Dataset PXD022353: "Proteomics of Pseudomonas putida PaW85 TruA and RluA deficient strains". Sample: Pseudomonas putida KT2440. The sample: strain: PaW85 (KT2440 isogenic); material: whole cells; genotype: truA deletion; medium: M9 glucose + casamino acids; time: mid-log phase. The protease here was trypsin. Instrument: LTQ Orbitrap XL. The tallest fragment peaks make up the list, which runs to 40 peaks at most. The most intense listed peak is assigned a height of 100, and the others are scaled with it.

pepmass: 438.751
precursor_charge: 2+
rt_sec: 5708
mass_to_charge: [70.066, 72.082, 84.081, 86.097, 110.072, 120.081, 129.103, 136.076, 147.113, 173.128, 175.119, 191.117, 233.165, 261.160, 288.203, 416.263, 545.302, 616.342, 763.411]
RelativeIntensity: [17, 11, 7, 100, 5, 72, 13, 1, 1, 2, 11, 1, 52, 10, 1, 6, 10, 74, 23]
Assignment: LFAEQIR (confidence 0.50); or IFAEQIR (confidence 0.50)
Peak assignments, taking the likeliest candidate:
86.097: L/I immonium
616.342: y5
120.081: F immonium
233.165: a2
763.411: y6
175.119: y1
545.302: y4
261.160: b2
416.263: y3
288.203: y2